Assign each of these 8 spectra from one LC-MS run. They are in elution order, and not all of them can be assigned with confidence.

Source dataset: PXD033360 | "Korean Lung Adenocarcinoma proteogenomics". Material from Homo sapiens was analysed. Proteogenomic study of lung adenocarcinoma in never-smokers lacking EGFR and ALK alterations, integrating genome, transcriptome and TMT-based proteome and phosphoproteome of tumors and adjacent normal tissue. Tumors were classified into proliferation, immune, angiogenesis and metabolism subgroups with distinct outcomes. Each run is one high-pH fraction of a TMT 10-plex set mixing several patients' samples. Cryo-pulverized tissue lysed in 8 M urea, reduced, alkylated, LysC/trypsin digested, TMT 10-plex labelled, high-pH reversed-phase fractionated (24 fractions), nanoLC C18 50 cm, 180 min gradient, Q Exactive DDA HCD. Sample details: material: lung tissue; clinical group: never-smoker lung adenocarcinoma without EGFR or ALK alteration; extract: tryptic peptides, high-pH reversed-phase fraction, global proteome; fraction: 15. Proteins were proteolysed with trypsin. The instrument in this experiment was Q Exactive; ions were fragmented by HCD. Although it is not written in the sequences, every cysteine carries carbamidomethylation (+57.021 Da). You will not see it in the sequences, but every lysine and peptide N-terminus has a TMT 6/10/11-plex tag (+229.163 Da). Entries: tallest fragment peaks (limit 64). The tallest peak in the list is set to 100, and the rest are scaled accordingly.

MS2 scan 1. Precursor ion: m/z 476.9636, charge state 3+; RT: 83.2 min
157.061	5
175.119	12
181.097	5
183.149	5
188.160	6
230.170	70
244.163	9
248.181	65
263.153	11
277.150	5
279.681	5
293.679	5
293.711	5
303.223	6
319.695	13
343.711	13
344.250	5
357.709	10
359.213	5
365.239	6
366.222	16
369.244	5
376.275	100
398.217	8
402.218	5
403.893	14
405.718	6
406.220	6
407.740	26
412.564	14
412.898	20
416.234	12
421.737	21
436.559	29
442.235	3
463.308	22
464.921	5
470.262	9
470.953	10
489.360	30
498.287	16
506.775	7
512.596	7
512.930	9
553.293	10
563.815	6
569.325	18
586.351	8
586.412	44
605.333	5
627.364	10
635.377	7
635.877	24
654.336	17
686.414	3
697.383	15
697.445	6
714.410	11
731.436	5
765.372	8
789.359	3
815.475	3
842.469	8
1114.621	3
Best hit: REAQQPLK via the M+1 peak [confident, 98%]
Modifications: only the fixed ones; Formula: C57[13C]8H112N16[15N]2O17; Theoretical neutral mass: 1426.8662 Da
Peaks accounted for: 376.275 is y1, 230.170 is cleaved tag, 586.412 is y3, 489.360 is y2, 421.737 is b5(2+), 569.325 is b3-NH3, 498.287 is b2-NH3, 697.383 is b4-NH3, 714.410 is b4, 470.953 is precursor-NH3(3+), 357.709 is b4(2+), 470.262 is b6(2+), 586.351 is b3, 842.469 is b5, 697.445 is y4-NH3, 293.679 is b3(2+), 293.711 is y3(2+), 686.414 is a4

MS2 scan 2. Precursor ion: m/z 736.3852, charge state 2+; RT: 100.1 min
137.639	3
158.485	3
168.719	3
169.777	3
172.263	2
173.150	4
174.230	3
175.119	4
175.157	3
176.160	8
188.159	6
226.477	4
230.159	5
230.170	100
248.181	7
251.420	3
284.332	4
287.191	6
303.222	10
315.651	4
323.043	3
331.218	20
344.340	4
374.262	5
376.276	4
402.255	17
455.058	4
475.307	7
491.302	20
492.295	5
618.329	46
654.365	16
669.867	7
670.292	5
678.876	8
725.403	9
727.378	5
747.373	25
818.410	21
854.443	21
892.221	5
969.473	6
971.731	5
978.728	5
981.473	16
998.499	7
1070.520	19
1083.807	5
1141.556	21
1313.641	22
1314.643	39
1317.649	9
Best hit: TATDEAYKD [confident, 99%]
Modifications: only the fixed ones; Formula: C58[13C]8H104N12[15N]2O23; Theoretical neutral mass: 1470.7608 Da
Peaks accounted for: 230.170 is cleaved tag, 618.329 is b4, 747.373 is b5, 1141.556 is y8, 854.443 is y5, 818.410 is b6, 491.302 is y2, 331.218 is b1, 1070.520 is y7, 402.255 is b2, 981.473 is b7, 654.365 is y3, 303.222 is a1, 725.403 is y4, 475.307 is a3, 669.867 is b8(2+), 969.473 is y6, 727.378 is precursor-H2O(2+), 374.262 is a2

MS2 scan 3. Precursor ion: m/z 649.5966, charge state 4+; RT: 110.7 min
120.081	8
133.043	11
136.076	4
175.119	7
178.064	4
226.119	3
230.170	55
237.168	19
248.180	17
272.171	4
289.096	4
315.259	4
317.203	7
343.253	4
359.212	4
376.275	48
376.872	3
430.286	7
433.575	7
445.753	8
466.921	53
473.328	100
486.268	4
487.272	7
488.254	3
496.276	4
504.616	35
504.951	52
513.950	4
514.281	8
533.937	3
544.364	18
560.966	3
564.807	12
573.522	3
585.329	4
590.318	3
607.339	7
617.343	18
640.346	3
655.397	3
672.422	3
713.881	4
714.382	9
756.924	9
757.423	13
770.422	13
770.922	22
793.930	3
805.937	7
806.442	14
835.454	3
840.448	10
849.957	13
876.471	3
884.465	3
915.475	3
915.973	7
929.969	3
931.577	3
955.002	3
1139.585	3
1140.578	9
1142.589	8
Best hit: LSCPQRPQM[+15.9949]FLASCQAPK via the M+2 peak [likely, 75%] or LSCPQRP[+15.9949]QMFLASCQAPK via the M+2 peak [unlikely, 5%] or other [unlikely, 20%]
Peaks accounted for for the leading candidate: 473.328 is y2, 230.170 is cleaved tag, 376.275 is y1, 237.168 is y2(2+), 544.364 is y3, 133.043 is immonium C(cam), 120.081 is immonium F, 430.286 is b2, 343.253 is b1, 315.259 is a1, 486.268 is b6(2+), 672.422 is y4, 590.318 is b3, 655.397 is y4-NH3

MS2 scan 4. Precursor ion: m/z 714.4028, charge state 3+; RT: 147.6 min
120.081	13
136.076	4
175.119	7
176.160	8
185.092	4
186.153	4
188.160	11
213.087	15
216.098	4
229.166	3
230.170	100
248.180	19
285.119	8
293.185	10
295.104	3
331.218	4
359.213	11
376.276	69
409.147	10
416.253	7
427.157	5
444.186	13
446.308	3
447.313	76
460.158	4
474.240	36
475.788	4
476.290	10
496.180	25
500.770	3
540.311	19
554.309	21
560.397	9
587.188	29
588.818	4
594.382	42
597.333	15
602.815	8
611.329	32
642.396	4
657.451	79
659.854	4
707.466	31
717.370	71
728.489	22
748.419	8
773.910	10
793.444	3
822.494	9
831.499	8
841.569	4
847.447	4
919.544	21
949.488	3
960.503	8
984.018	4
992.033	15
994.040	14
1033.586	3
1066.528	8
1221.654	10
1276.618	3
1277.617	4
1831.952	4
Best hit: EDKFENPDLFAK via the M+1 peak [confident, 99%]
Modifications: only the fixed ones; Formula: C90[13C]12H157N18[15N]3O28; Theoretical neutral mass: 2139.1821 Da
Peaks accounted for: 230.170 is cleaved tag, 447.313 is y2, 717.370 is b8(2+), 376.276 is y1, 594.382 is y3, 474.240 is b2, 611.329 is b6(2+), 707.466 is y4, 919.544 is y6, 554.309 is b5(2+), 213.087 is int(PD), 120.081 is immonium F, 359.213 is b1, 1221.654 is b6, 773.910 is b9(2+), 822.494 is y5, 602.815 is b6-NH3(2+), 748.419 is int(KFEN), 831.499 is b3, 416.253 is b3(2+), 847.447 is b10(2+), 331.218 is a1, 659.854 is b7(2+), 185.092 is int(PD-CO), 1033.586 is y7

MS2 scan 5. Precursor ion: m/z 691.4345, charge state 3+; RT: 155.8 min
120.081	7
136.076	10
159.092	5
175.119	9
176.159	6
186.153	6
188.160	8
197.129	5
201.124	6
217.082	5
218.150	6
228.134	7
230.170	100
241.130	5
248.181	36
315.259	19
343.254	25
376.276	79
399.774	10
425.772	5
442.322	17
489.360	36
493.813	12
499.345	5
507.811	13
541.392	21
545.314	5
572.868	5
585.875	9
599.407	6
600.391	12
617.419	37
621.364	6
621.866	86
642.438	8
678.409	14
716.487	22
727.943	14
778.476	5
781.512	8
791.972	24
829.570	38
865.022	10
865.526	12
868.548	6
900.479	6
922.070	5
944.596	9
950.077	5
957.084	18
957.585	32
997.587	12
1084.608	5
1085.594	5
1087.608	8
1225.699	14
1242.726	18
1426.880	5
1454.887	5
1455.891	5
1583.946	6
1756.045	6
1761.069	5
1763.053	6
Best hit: IVVTRSEIDLVQIK via the M+1 peak [confident, 99%]
Modifications: only the fixed ones; Formula: C88[13C]8H169N21[15N]2O26; Theoretical neutral mass: 2070.2818 Da
Peaks accounted for: 230.170 is cleaved tag, 621.866 is b9(2+), 376.276 is y1, 829.570 is y5, 617.419 is y3, 489.360 is y2, 343.254 is b1, 791.972 is b12(2+), 716.487 is y4, 541.392 is b3, 315.259 is a1, 1242.726 is b9, 442.322 is b2, 1225.699 is b9-NH3, 678.409 is b10(2+), 727.943 is b11(2+), 507.811 is b7(2+), 865.526 is y13(2+) isotope, 600.391 is y3-NH3, 997.587 is b7-NH3, 865.022 is y13(2+), 399.774 is b5(2+), 944.596 is y6, 642.438 is b4, 781.512 is b5-NH3, 228.134 is int(VQ), 868.548 is b6-NH3, 201.124 is int(VT), 599.407 is y3-H2O, 1455.891 is b11 isotope, 1426.880 is a11, 217.082 is int(SE), 1454.887 is b11

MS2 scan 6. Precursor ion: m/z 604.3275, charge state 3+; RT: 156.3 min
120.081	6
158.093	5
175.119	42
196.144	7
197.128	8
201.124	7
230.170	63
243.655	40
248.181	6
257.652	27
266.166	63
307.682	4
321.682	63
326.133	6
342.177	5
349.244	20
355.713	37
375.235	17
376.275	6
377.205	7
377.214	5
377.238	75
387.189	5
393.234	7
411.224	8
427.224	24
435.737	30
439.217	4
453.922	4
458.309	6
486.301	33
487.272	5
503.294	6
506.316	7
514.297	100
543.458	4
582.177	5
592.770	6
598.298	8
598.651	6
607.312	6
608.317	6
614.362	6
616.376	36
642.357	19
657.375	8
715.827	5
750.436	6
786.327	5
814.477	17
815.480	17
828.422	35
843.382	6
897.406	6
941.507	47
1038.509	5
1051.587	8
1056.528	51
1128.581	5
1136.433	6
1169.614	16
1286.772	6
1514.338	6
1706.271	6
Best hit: FHQLDID[-18.0106]DLQSIR [possible, 45%] or FHQLDIDD[-18.0106]LQSIR [possible, 45%]
Peaks accounted for for the leading candidate: 514.297 is b2, 377.238 is b1, 230.170 is cleaved tag, 321.682 is b3(2+), 1056.528 is y9, 941.507 is y8, 175.119 is y1, 616.376 is y5, 828.422 is y7, 486.301 is a2, 435.737 is b5(2+), 257.652 is b2(2+), 427.224 is b5-NH3(2+), 349.244 is a1, 642.357 is b3, 375.235 is y3, 1169.614 is y10, 598.298 is b8(2+), 201.124 is int(SI), 120.081 is immonium F, 598.651 is precursor-NH3(3+), 326.133 is int(DID[-18.0106]), 614.362 is a3, 503.294 is y4, 158.093 is y1-NH3, 439.217 is int(LDID[-18.0106])

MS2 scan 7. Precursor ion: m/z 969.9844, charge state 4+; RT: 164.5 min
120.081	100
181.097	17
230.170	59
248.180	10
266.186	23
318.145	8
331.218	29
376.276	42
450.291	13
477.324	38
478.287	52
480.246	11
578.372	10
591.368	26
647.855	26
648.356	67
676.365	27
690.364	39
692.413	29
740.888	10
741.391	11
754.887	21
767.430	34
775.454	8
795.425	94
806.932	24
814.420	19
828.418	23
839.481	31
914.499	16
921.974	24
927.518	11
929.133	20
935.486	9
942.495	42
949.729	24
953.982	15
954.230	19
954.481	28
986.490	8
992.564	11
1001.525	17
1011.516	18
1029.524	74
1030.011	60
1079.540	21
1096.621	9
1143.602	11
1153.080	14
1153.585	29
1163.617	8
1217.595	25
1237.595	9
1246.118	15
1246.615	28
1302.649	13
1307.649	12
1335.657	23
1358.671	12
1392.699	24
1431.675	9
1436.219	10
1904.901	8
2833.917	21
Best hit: TFP[+15.9949]GFFSPM[+15.9949]LGEFVSETESRGSESGIFTNTK [possible, 60%] or TFP[+15.9949]GFFSP[+15.9949]MLGEFVSETESRGSESGIFTNTK [unlikely, 10%] or other [unlikely, 30%]
Peaks accounted for for the leading candidate: 120.081 is immonium F, 795.425 is b5, 1029.524 is b7, 648.356 is b4, 1030.011 is y17(2+), 230.170 is cleaved tag, 478.287 is b2, 376.276 is y1, 942.495 is b6, 477.324 is y2, 767.430 is a5, 839.481 is y5, 331.218 is b1, 692.413 is y4, 1153.585 is y19(2+) isotope, 954.481 is precursor-CH4SO(4+) 2nd isotope, 1246.615 is y21(2+) isotope, 591.368 is y3, 1217.595 is y20(2+), 921.974 is y15(2+), 806.932 is y13(2+), 1079.540 is y18(2+), 954.230 is precursor-CH4SO(4+) isotope, 1011.516 is b7-H2O, 1001.525 is a7, 914.499 is a6, 953.982 is precursor-CH4SO(4+), 1246.118 is y21(2+), 1153.080 is y19(2+), 450.291 is a2, 1302.649 is y22(2+), 992.564 is y7-NH3, 1096.621 is y8, 1237.595 is y21-NH3(2+), 318.145 is int(FP[+15.9949]G), 986.490 is y16(2+)

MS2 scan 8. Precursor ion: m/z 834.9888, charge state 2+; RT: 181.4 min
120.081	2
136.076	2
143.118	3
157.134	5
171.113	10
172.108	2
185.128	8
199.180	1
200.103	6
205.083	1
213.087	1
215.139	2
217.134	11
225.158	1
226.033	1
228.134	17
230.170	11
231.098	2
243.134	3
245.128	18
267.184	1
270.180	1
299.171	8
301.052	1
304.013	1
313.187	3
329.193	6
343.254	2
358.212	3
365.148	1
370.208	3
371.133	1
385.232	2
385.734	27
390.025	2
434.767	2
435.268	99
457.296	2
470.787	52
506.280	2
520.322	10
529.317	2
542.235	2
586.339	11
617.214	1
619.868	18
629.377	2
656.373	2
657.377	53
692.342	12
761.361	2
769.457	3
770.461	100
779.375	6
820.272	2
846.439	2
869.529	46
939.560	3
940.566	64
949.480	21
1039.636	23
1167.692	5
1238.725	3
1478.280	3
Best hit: INEAIVAVQAIIAD [confident, 99%]
Modifications: only the fixed ones; Formula: C72[13C]4H130N17[15N]O23; Theoretical neutral mass: 1667.9661 Da
Peaks accounted for: 770.461 is b5, 940.566 is b7, 657.377 is b4, 869.529 is b6, 1039.636 is b8, 228.134 is int(VQ), 230.170 is cleaved tag, 586.339 is b3, 171.113 is int(VA), 299.171 is int(AVQ), 185.128 is int(AI), 200.103 is int(QA), 1167.692 is b9, 157.134 is int(AI-CO), 143.118 is int(VA-CO), 370.208 is int(AVQA), 313.187 is int(QAI), 1238.725 is b10, 172.108 is int(QA-CO), 343.254 is b1, 457.296 is b2, 629.377 is a4, 205.083 is y2, 270.180 is int(VAV)